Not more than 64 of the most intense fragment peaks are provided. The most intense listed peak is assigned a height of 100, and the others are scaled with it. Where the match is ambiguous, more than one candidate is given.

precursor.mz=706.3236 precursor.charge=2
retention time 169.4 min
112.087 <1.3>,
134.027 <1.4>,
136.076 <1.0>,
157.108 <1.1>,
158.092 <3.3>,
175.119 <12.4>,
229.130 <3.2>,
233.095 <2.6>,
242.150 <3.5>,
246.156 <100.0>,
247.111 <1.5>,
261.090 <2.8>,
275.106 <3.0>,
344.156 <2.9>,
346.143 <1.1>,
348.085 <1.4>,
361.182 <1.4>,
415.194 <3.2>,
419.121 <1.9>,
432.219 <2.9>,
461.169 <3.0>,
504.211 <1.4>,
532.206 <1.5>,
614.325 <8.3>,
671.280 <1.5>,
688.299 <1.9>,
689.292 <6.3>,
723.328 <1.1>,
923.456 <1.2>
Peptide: VC(+58.01)VETVESGAMTK
Assignment confidence: very likely, 90%
Chemical formula: C57H98N14O23S2 | Theoretical neutral mass: 1410.6371 Da | Bonds covered: 3 of 12 | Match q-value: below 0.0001 | Measured neutral mass: 1410.633 Da | Residues the ladder does not order: V1-C2, V3-E4, T5-V6, E7-K13
Peak labels: y7 at 723.328, y9 at 923.456, b2 at 261.090, y4-H2O at 432.219, a2 at 233.095

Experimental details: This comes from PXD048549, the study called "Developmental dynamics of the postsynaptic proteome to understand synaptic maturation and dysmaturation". The study's record names Callithrix jacchus and Mus musculus. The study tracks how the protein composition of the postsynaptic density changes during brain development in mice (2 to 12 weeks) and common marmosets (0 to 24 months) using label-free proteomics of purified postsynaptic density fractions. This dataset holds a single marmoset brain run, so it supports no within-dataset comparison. Recorded for this sample: health: normal; time: adult; extract: postsynaptic density fraction. Enzyme: trypsin. Run on Q Exactive HF-X, fragmented with HCD.